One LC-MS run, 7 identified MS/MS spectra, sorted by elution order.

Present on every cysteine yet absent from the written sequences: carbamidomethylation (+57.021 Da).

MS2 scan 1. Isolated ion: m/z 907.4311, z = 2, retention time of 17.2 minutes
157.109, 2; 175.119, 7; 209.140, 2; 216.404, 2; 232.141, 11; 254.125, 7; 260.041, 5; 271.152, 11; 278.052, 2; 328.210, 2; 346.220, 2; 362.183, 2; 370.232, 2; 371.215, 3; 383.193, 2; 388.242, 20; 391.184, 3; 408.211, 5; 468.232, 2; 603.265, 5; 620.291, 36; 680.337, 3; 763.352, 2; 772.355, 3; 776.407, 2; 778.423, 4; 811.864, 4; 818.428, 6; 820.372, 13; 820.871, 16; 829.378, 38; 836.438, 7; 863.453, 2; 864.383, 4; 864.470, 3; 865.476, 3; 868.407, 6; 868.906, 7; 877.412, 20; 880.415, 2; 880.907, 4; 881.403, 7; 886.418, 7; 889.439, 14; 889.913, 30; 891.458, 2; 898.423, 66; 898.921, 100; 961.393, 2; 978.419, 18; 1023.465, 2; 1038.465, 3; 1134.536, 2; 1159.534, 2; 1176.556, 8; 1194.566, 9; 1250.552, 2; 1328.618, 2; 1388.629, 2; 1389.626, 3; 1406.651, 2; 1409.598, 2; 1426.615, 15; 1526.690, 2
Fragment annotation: 175.12 y1 | 232.14 y2 | 388.24 y3 | 836.44 y7 | 1194.57 y10 | 1406.65 y12 | 772.36 y13(2+) | 271.15 b2 | 408.21 b3 | 620.29 b5 | 978.42 b8 | 1426.62 b12 | 820.37 b14(2+) | 157.11 y1-H2O | 370.23 y3-H2O | 371.22 y3-NH3 | 818.43 y7-H2O | 1176.56 y10-H2O | 1388.63 y12-H2O | 1389.63 y12-NH3 | 1526.69 y13-NH3 | 763.35 y13-H2O(2+) | 254.13 b2-NH3 | 391.18 b3-NH3 | 603.27 b5-NH3 | 961.39 b8-NH3 | 1409.60 b12-NH3 | 811.86 b14-NH3(2+) | 898.42 parent-H2O(2+) | 898.92 parent-NH3(2+) | 820.87 b14(2+) 13C
Putative peptide: NRHPDWGDVYADRGR
How sure: confident
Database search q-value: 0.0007

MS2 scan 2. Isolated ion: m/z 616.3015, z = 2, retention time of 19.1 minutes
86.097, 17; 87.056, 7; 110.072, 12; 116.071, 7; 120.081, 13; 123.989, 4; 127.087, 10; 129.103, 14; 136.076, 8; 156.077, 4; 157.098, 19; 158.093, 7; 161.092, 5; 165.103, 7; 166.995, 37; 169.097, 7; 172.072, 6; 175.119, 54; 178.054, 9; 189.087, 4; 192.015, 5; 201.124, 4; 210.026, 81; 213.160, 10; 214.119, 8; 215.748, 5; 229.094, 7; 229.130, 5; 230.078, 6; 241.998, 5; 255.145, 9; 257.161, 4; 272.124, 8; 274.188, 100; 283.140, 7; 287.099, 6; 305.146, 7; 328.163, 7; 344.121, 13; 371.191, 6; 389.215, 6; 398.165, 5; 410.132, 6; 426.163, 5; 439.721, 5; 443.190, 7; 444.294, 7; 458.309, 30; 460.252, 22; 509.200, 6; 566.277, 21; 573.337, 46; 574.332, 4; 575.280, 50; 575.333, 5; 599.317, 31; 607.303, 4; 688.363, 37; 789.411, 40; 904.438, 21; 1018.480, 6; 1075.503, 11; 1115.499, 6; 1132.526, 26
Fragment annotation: 175.12 y1 | 274.19 y2 | 389.22 y3 | 460.25 y4 | 575.28 y5 | 688.36 y6 | 789.41 y7 | 904.44 y8 | 1018.48 y9 | 1075.50 y10 | 1132.53 y11 | 157.10 b2 | 214.12 b3 | 328.16 b4 | 443.19 b5 | 158.09 y1-NH3 | 257.16 y2-NH3 | 1115.50 y11-NH3 | 426.16 b5-NH3 | 129.10 a2 | 172.07 internal GN | 229.09 internal GGN | 230.08 internal ND | 287.10 internal GND | 344.12 internal GGND | 86.10 imm(L/I) | 87.06 imm(N)
Putative peptide: VGGNDTIDADVR
How sure: confident
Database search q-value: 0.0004

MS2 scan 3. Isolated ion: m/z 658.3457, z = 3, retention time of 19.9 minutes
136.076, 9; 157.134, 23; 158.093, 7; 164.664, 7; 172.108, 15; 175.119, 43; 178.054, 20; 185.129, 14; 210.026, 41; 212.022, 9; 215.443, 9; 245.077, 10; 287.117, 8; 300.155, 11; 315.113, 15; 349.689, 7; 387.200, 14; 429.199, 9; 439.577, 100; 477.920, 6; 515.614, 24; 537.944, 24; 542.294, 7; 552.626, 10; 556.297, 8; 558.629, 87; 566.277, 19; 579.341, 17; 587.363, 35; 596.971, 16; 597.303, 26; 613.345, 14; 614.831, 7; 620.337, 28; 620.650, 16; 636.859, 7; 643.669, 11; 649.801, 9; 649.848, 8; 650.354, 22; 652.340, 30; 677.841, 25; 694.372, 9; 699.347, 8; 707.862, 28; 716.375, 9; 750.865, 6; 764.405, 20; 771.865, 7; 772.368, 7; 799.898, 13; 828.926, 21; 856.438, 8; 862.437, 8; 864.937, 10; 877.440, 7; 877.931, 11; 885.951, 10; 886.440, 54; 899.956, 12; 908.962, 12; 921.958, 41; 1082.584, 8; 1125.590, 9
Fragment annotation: 175.12 y1 | 620.34 y6 | 862.44 y8 | 716.38 y13(2+) | 558.63 y15(3+) | 596.97 y16(3+) | 620.65 y17(3+) | 185.13 b2 | 300.16 b3 | 429.20 b4 | 556.30 b10(2+) | 856.44 b16(2+) | 899.96 b17(2+) | 158.09 y1-NH3 | 614.83 y11-NH3(2+) | 650.35 y12-NH3(2+) | 707.86 y13-NH3(2+) | 764.41 y14-NH3(2+) | 828.93 y15-NH3(2+) | 885.95 y16-H2O(2+) | 886.44 y16-NH3(2+) | 921.96 y17-NH3(2+) | 157.13 a2 | 652.34 parent-H2O(3+) | 597.30 y16(3+) 13C
Putative peptide: LADELDAARRQNGTLSSR
How sure: fairly confident
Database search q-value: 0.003

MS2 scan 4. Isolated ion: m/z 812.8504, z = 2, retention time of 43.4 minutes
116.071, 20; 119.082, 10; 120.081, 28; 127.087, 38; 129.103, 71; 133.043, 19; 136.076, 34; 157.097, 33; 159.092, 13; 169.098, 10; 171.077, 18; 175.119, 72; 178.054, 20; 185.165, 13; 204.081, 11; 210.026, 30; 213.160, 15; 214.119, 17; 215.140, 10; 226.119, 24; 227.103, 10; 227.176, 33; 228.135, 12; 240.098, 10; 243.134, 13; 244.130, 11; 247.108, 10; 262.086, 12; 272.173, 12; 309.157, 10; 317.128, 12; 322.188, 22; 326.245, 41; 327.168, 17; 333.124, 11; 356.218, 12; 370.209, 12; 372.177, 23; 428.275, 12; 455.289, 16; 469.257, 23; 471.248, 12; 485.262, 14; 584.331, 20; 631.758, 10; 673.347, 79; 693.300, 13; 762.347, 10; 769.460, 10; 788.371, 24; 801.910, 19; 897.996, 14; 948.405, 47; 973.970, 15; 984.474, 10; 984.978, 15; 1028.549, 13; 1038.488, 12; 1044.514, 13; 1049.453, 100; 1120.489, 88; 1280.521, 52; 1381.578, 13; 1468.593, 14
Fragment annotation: 175.12 y1 | 322.19 y2 | 469.26 y3 | 673.35 y5 | 788.37 y6 | 948.41 y7 | 1049.45 y8 | 1120.49 y9 | 1280.52 y10 | 1381.58 y11 | 1468.59 y12 | 157.10 b2 | 244.13 b3 | 631.76 y10-H2O(2+) | 226.12 b3-H2O | 327.17 b4-H2O | 129.10 a2 | 262.09 internal TC | 333.12 internal TCA | 120.08 imm(F) | 133.04 imm(C(cam))
Putative peptide: GVSTCATCDGFFFR
How sure: confident
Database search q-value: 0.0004

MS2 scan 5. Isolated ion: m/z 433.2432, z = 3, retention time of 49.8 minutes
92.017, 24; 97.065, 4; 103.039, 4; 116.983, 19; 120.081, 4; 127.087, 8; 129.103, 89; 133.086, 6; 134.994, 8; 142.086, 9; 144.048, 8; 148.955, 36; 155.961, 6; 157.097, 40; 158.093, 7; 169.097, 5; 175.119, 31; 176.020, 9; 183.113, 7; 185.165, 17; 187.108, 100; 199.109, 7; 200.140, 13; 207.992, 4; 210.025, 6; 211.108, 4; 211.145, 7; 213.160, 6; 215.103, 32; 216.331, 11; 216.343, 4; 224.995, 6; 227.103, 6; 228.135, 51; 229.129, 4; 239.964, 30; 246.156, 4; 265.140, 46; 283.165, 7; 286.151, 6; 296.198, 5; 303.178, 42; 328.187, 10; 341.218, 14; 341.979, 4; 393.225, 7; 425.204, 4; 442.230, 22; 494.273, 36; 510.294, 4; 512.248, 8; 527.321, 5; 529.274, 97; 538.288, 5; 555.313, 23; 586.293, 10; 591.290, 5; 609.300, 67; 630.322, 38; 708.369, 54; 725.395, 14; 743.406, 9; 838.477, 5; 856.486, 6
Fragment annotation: 175.12 y1 | 303.18 y2 | 529.27 y4 | 265.14 y4(2+) | 630.32 y5 | 743.41 y6 | 856.49 y7 | 215.10 b2 | 328.19 b3 | 442.23 b4 | 555.31 b5 | 158.09 y1-NH3 | 286.15 y2-NH3 | 512.25 y4-NH3 | 725.40 y6-H2O | 838.48 y7-H2O | 425.20 b4-NH3 | 538.29 b5-NH3 | 187.11 a2 | 527.32 a5 | 185.17 internal VL-CO | 199.11 internal TP | 200.14 internal LN-CO | 213.16 internal VL | 227.10 internal PE | 228.14 internal LN | 341.22 internal LNL
Putative peptide: DVLNLLTPEQR
How sure: confident
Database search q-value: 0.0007

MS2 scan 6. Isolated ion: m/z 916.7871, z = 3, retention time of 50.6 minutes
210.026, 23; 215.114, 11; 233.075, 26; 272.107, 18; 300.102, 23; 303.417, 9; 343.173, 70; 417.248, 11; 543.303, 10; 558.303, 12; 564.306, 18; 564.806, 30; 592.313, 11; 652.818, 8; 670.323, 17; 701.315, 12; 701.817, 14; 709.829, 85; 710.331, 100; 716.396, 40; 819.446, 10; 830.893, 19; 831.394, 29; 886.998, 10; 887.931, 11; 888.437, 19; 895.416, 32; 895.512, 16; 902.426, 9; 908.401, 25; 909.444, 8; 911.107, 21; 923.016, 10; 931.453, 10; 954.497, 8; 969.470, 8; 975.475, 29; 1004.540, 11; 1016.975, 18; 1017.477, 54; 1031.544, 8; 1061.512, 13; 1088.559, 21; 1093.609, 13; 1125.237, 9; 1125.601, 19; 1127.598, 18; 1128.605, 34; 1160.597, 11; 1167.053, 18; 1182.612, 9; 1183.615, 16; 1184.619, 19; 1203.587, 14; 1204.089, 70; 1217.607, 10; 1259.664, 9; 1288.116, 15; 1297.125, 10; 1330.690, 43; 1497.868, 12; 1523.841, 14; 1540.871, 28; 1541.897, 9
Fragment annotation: 417.25 y3 | 716.40 y6 | 888.44 y8 | 975.48 y9 | 1088.56 y10 | 1217.61 y11 | 1330.69 y12 | 1203.59 y21(2+) | 343.17 b3 | 709.83 b12(2+) | 830.89 b14(2+) | 1016.98 b18(2+) | 1288.12 y23-NH3(2+) | 969.47 b9-NH3 | 701.32 b12-NH3(2+) | 911.11 parent-NH3(3+) | 701.82 b12-NH3(2+) 13C | 710.33 b12(2+) 13C | 831.39 b14(2+) 13C
Putative peptide: RADVRETTGWMDLELSGDVAEIER
How sure: fairly confident
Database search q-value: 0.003

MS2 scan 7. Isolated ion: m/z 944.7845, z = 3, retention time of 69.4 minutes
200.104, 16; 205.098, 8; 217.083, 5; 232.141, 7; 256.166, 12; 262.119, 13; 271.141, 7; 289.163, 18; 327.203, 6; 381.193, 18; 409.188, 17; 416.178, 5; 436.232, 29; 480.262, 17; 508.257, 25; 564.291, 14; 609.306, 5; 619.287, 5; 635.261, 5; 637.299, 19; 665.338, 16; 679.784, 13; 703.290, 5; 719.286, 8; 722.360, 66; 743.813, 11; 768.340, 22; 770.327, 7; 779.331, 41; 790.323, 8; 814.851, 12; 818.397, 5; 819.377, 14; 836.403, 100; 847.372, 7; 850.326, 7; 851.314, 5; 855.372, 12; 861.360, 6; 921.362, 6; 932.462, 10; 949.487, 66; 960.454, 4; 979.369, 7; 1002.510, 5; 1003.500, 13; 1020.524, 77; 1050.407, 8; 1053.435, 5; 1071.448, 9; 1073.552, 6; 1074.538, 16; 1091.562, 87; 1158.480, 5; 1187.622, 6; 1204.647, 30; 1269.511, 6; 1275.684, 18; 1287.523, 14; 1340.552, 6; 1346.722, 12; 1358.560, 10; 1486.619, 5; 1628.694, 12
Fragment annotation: 232.14 y2 | 289.16 y3 | 436.23 y4 | 564.29 y5 | 665.34 y6 | 722.36 y7 | 836.40 y8 | 949.49 y9 | 1020.52 y10 | 1091.56 y11 | 1204.65 y12 | 1275.68 y13 | 1346.72 y14 | 205.10 b2 | 262.12 b3 | 409.19 b4 | 508.26 b5 | 637.30 b6 | 768.34 b7 | 855.37 b8 | 1071.45 b10 | 1158.48 b11 | 1287.52 b12 | 1358.56 b13 | 1486.62 b14 | 1628.69 b16 | 818.40 y8-H2O | 819.38 y8-NH3 | 932.46 y9-NH3 | 1002.51 y10-H2O | 1003.50 y10-NH3 | 1073.55 y11-H2O | 1074.54 y11-NH3 | 1187.62 y12-NH3 | 619.29 b6-H2O | 1053.44 b10-H2O | 1269.51 b12-H2O | 1340.55 b13-H2O | 381.19 a4 | 480.26 a5 | 609.31 a6 | 200.10 internal AQ | 217.08 internal SE | 256.17 internal AAI | 271.14 internal AQA | 327.20 internal AAIA | 416.18 internal SEAQ
Putative peptide: GFGFVEMSSESEAQAAIAALNGTQFGGR
How sure: confident
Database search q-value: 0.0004

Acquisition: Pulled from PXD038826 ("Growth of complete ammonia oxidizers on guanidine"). Biological source: Candidatus Nitrospira inopinata. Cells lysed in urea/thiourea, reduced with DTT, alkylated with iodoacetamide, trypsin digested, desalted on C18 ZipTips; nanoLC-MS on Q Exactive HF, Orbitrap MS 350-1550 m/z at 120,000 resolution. Peptides were generated by digestion with trypsin. How were the spectra acquired? On Q Exactive HF, using HCD.